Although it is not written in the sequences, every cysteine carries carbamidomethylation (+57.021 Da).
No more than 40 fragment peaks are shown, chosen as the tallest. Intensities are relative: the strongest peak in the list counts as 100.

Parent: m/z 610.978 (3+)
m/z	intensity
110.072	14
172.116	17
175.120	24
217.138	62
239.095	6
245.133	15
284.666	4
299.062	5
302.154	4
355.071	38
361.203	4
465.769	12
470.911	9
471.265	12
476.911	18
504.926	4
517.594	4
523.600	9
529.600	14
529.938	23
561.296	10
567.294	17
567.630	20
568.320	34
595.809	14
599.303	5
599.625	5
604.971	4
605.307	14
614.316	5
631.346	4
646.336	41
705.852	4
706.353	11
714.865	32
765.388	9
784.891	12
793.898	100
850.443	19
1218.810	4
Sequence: MLGTHTMEVTVYHRR [very high]
Molecular formula: C78H127N25O22S2
Share of listed intensity explained: 72%
Measured neutral mass: 1829.912 Da
Order taken from the database: M7-E8, V9-V11, Y12-R14
Peak identities: 110.072 is H immonium, 175.120 is y1, 217.138 is a2, 245.133 is b2, 302.154 is b3, 465.769 is y7++, 529.600 is y13+++, 529.938 is y13+++ isotope, 567.294 is y14+++, 567.630 is y14+++ isotope, 595.809 is y9++, 604.971 is prec-H2O+++, 605.307 is prec-NH3+++, 614.316 is y4-NH3, 631.346 is y4, 646.336 is y10++, 705.852 is y11-H2O++, 706.353 is y11-NH3++, 714.865 is y11++, 765.388 is y12++, 784.891 is y13-H2O++, 793.898 is y13++, 850.443 is y14++

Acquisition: In terms of species, the sample is from Homo sapiens. Method used for fragmentation: HCD.